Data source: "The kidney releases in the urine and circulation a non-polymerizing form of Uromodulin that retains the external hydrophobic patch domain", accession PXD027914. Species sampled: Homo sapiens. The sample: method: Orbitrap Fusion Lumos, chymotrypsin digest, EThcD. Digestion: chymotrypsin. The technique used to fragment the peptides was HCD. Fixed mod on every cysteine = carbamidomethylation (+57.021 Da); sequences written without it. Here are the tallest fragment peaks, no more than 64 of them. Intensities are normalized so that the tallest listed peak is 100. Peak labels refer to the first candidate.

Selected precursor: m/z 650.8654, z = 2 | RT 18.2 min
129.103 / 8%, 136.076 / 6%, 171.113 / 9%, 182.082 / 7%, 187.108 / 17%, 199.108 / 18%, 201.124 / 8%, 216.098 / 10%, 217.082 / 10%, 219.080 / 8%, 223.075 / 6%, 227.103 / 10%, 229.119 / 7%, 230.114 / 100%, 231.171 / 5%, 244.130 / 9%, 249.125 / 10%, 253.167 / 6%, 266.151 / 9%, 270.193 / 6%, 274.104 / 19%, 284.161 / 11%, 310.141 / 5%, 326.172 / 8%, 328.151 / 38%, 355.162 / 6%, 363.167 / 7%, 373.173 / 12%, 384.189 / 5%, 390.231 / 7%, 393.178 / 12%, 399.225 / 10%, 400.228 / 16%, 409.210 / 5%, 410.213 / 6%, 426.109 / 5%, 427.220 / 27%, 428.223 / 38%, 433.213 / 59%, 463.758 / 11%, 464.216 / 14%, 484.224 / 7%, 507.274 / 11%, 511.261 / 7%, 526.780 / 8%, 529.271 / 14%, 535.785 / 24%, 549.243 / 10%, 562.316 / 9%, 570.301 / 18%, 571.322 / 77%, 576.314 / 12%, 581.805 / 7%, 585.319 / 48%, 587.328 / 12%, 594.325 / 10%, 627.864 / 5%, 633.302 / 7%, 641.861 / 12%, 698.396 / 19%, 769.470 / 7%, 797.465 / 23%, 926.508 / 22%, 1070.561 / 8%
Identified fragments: 231.171 y2 | 244.130 int SGV | 253.167 b2-NH3 | 270.193 b2 | 274.104 int ESG | 373.173 int VESG | 390.231 b7-H2O^2 | 463.758 b8^2 | 507.274 b9^2 | 526.780 b10-H2O^2 | 535.785 b10^2 | 570.301 b5 | 576.314 b11-H2O^2 | 585.319 b11^2 | 594.325 y11^2 | 641.861 prec-H2O^2 | 698.396 b6 | 769.470 a7 | 797.465 b7 | 926.508 b8 | 1070.561 b10
ID: LRDGQKVESGVL
Est. probability: 0.99
Chemical formula: C55H97N17O19; Monoisotopic mass: 1299.7147 Da; Matched intensity: 31%